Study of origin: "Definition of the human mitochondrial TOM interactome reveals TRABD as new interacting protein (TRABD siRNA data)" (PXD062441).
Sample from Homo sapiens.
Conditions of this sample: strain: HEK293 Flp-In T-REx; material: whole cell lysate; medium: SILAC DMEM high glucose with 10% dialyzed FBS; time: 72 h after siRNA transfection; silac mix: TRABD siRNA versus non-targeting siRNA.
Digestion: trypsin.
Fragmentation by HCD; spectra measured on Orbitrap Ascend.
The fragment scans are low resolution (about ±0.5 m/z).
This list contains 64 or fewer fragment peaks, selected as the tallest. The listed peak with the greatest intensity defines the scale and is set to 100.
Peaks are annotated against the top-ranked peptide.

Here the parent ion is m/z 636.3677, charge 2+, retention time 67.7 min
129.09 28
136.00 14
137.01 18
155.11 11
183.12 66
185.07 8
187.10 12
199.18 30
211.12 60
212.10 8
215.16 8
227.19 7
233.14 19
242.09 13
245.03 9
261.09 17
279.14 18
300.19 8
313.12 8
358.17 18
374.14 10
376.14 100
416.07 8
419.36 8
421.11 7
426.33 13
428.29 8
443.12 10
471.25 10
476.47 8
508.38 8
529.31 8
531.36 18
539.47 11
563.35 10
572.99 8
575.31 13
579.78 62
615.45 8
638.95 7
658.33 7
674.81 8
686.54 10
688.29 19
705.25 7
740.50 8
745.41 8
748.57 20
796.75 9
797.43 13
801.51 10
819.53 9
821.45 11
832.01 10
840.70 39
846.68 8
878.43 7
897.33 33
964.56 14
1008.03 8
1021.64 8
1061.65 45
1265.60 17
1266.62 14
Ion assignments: y1 +K(+8) 155.11, y3 +C(cam)I 428.29, y4 +F 575.31, y5 +I 688.29, y6 +L 801.51, y7 +Y 964.56, y8 +P 1061.65, y8^2+ 531.36, y9^2+ +P 579.78, b2 +LP 211.12, b4 +PY 471.25, a2 183.12, immonium Y 136.00
What it could be: {"LPPYLIFC(cam)IK(+8)": "99%"}
Monoisotopic mass: 1270.7239 Da
Precursor mass error: -2.4 ppm
Explained intensity: 33%
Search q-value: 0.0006
From protein: Ubiquitin carboxyl-terminal hydrolase 39 (USP39, Q53GS9)
Protein's organism: Homo sapiens
Residues whose order the peaks leave open: C8-I9